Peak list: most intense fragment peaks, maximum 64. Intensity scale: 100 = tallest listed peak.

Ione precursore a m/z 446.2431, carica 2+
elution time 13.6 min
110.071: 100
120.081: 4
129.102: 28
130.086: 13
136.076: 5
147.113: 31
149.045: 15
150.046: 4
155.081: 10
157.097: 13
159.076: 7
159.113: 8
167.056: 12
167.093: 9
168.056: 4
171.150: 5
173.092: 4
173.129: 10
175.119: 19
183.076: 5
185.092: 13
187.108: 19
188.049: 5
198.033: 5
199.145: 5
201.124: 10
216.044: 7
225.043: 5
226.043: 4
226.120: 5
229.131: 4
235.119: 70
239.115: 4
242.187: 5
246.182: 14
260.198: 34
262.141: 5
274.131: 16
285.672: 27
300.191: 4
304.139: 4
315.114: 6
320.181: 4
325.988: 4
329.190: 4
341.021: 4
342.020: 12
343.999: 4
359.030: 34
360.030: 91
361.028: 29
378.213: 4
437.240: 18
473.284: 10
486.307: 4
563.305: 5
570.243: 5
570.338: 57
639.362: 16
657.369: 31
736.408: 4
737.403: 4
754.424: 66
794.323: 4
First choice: HPSPGAVAR
Match confidence: confident
Mods: none
Monoisotopic mass: 890.4722 Da
Backbone bonds with an ion: 5 of 8
Observed mass: 890.472 Da
Order not shown by the fragments: G5-A8
Labelled peaks: {"imm(H)": 110.07, "b2": 235.12, "y8": 754.42, "y6": 570.34, "y7": 657.37, "y6(2+)": 285.67, "y1": 175.12, "precursor-18(2+)": 437.24, "y7-18": 639.36, "int PS-28": 157.10, "int PS": 185.09, "y5": 473.28, "int PG": 155.08, "int PGA": 226.12, "b3-18": 304.14, "y2-17": 229.13, "y7-18(2+)": 320.18, "y8-18": 736.41, "y7(2+)": 329.19}

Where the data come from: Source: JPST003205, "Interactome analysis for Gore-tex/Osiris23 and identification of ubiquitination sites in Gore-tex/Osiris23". Origin (species): Drosophila melanogaster. Sample details: strain: Schneider 2 (S2) cells; material: cultured cells; medium: Sf-900II serum-free medium. Digestion: trypsin.